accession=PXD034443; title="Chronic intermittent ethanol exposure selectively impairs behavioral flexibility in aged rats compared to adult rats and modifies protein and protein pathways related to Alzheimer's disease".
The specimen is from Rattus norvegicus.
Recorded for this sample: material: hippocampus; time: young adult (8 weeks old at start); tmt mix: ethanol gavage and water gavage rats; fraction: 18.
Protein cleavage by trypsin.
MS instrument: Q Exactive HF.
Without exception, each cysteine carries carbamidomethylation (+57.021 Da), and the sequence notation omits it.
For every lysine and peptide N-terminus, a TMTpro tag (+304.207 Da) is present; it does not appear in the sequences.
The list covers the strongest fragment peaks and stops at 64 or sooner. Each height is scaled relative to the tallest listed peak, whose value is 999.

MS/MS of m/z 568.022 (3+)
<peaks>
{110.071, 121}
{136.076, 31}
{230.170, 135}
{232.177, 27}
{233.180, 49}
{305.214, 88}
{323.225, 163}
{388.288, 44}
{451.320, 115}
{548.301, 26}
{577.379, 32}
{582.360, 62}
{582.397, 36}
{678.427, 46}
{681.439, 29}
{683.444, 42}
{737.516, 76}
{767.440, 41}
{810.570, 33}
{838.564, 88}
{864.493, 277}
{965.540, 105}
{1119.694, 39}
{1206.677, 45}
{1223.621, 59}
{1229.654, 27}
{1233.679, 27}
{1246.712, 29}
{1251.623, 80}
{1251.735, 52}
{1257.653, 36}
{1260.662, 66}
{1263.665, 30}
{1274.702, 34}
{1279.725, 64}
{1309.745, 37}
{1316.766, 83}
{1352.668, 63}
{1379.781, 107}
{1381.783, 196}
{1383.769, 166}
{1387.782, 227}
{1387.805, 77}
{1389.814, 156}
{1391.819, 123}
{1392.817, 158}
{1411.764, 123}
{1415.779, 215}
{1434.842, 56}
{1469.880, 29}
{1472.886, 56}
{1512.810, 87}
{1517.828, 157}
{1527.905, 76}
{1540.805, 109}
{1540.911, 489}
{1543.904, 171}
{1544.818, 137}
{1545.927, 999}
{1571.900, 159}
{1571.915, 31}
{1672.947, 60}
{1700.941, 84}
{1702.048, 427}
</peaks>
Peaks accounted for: 451.320 y1 | 582.360 y2 | 767.440 y4 | 864.493 y5 | 965.540 y6 | 737.516 b1 | 838.564 b2 | 1251.735 b6 | 810.570 a2 | 1702.048 prec | 305.214 cleaved tag
Proposed sequence: KTPGQMK (confidence 0.90)
Modifications: only the fixed ones; Bond coverage: 5 of 6; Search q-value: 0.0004; From protein: Serine and arginine rich splicing factor 12 (Srsf12, A0A8I6A854); Location: 208-214; Residues whose order the peaks leave open: G4-Q5